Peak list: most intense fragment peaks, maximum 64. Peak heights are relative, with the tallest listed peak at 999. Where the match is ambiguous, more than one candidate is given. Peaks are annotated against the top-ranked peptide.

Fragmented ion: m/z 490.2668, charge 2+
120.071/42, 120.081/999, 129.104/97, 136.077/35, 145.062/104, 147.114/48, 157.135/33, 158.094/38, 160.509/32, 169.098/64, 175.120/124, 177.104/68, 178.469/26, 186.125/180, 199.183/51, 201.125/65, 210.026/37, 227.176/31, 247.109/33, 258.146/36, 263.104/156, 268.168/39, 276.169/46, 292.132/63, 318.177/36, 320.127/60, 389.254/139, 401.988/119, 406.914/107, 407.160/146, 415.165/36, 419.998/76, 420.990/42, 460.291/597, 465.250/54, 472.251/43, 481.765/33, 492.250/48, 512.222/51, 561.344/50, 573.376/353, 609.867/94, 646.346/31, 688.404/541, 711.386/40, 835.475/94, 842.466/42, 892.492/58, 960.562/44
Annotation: 120.081 imm F; 145.062 b2; 158.094 y1-NH3; 175.120 y1; 263.104 FD internal; 276.169 y2; 292.132 b3; 320.127 GFD internal; 389.254 y3; 407.160 b4; 460.291 y4; 573.376 y5; 688.404 y6; 835.475 y7; 892.492 y8
Putative IDs:
  SGFDIALTR	almost certain, 99%
Monoisotopic mass: 978.5134 Da
Share of listed intensity explained: 65%
Bond coverage: 8 of 8
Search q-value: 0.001
Observed mass: 978.519 Da
Order not shown by the fragments: none

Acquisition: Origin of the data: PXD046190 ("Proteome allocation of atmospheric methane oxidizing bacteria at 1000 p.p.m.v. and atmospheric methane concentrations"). Organisms in this study: Methylocystis rosea SV97 and Methylocapsa palsarum. The sample: strain: MG08; material: cells from filter culture. The sample was digested using trypsin. For these measurements the instrument was Orbitrap Exploris 480 and fragmentation was done by HCD.